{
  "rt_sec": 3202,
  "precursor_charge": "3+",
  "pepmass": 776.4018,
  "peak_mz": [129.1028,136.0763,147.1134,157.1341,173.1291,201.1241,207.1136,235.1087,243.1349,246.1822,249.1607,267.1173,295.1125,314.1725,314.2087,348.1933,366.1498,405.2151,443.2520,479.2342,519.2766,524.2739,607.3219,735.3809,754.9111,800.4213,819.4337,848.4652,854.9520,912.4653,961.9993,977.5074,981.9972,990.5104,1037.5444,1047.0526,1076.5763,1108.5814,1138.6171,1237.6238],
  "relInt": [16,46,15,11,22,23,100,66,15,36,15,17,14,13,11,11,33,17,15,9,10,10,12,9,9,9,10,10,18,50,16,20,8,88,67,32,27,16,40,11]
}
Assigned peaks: 147.1134 = y1 +K; 246.1822 = y2 +V; 524.2739 = y4 +YD; 800.4213 = y6 +YI; 1138.6171 = y9 +PQI; 754.9111 = y12++ +NQK; 819.4337 = y13++ +E; 854.9520 = y14++ +A; 912.4653 = y15++ +D; 961.9993 = y16++ +V; 990.5104 = y17++ +G; 1047.0526 = y18++ +I; 235.1087 = b2 +AY; 348.1933 = b3 +I; 405.2151 = b4 +G; 129.1028 = y1-H2O; 981.9972 = y17-NH3++; 207.1136 = a2; 136.0763 = immonium Y
ID: AYIGVDAENQKPQIYIYDVK
Posterior probability: 0.99
Alternatives: nothing close
Modified residues: none; Theoretical neutral mass: 2326.1845 Da; Error: -0.4 ppm; Explained intensity: 61%; Backbone bonds with an ion: 12 of 19; Measured neutral mass: 2326.184 Da; Order taken from the database: A1-Y2, N9-K11, P12-I14, Y15-I16, Y17-D18

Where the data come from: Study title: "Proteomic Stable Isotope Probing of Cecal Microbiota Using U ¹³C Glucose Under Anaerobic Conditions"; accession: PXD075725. Conditions of this sample: organism: mouse cecal microbiota; treatment: 100% U-13C glucose labelling; medium: deoxygenated M9 medium with 0.3 g/L sodium thioglycolate; setting: anaerobic incubation. Proteolysis was carried out with trypsin. The instrument was Orbitrap Fusion Lumos, and the fragmentation method was HCD.